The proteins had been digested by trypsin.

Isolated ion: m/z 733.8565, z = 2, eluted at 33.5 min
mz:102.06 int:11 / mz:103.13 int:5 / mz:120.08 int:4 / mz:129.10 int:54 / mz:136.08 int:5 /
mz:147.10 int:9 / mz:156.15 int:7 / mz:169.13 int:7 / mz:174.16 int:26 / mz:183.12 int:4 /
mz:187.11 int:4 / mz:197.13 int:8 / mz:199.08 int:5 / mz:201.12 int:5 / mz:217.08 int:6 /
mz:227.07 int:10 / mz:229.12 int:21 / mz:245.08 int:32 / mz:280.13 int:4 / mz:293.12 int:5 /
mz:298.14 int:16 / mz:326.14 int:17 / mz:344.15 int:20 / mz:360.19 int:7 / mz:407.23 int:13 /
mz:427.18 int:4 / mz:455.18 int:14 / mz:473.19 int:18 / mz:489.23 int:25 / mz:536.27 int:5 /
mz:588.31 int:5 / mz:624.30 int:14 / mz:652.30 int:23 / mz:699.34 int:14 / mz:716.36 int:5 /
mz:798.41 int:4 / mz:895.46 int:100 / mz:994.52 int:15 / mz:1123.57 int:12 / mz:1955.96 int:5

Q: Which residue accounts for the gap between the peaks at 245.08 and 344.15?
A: A residue mass of 99.07, that of valine (V), matches the observed gap of 99.07.

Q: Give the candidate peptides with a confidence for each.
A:
1. EDVEVPVYEYPK - near certain, 99%

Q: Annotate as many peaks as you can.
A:
102.06,a1
129.10,y1-H2O
136.08,imm Y
197.13,internal VP
201.12,internal VE-CO
217.08,a2
229.12,internal VE
245.08,b2
344.15,b3
360.19,internal PVY
407.23,y3
455.18,b4-H2O
473.19,b4
489.23,internal PVYE
536.27,y4
652.30,internal PVYEY
699.34,y5
798.41,y6
895.46,y7
994.52,y8
1123.57,y9